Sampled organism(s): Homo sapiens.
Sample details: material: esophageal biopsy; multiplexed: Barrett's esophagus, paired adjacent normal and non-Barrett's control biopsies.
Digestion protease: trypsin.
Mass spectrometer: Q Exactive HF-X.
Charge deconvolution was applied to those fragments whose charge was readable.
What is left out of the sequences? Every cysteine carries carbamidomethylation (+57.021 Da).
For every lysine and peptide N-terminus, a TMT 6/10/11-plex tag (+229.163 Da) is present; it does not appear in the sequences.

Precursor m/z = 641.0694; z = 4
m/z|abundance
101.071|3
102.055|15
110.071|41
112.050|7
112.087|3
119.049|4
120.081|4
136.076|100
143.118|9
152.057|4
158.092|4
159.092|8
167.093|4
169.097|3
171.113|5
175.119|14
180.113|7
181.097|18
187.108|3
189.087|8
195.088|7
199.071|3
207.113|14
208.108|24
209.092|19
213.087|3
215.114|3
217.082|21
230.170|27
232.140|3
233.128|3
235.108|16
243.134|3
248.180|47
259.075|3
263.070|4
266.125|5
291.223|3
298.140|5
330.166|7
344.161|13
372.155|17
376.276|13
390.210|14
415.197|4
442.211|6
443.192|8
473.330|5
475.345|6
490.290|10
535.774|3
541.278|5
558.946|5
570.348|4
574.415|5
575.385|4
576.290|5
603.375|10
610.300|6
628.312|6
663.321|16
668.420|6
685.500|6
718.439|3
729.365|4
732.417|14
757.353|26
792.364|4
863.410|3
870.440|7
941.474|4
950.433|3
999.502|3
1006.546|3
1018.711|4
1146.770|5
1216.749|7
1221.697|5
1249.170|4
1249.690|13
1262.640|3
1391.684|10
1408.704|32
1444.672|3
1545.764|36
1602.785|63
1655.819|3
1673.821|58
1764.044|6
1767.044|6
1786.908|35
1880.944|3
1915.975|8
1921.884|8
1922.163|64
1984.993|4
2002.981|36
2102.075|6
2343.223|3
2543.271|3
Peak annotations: 175.12 [y1 +R], 232.14 [y2 +G], 390.21 [y4 +GT], 576.29 [y5 +W], 663.32 [y6 +S], 792.36 [y7 +E], 950.43 [y9 +SA], 158.09 [y1-NH3], 215.11 [y2-NH3], 1880.94 [b16-H2O], 101.07 [immonium Q], 102.06 [immonium E], 110.07 [immonium H], 112.09 [immonium R-NH3], 136.08 [immonium Y], 159.09 [immonium W], 230.17 [whole tag]
Possible identities: {"QPYAVSELAGHQTSAESWGTGR": "high, 90%"}
Molecular formula: C108[13C]4H170N31[15N]O37
Calculated monoisotopic mass: 2560.2509 Da
Precursor error: -0.9 ppm
Matched intensity: 23%
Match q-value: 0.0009
Protein: Large ribosomal subunit protein uL4 (RPL4, P36578)
Location: 50-71
Taxon: Homo sapiens
Observed mass: 2560.248 Da
Residues the ladder does not order: Q1-T13, S14-A15, G19-T20